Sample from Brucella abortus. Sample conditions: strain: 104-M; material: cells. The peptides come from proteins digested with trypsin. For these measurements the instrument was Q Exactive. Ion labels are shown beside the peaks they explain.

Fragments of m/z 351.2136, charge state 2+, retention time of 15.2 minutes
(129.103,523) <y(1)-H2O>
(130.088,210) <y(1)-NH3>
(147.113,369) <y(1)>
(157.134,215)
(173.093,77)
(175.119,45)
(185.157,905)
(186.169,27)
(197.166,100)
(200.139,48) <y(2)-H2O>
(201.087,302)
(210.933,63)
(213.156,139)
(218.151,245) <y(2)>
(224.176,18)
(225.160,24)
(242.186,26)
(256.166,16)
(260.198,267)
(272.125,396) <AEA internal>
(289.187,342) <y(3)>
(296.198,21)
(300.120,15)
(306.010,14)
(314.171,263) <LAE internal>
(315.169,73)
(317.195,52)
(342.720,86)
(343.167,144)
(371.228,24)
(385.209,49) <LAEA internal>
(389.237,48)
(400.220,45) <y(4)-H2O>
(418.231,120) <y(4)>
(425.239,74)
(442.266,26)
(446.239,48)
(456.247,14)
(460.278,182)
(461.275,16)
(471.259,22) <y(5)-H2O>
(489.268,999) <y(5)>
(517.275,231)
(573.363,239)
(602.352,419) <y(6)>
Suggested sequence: VLAEAAK (99%)
Modifications: none; Elemental formula: C31H56N8O10; Calculated mass: 700.4119 Da; Intensity explained: 53%; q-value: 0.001; From protein: Stringent starvation protein B (BruAb1_1399, Q57CA5); Location: 23-29; Residues the ladder does not order: none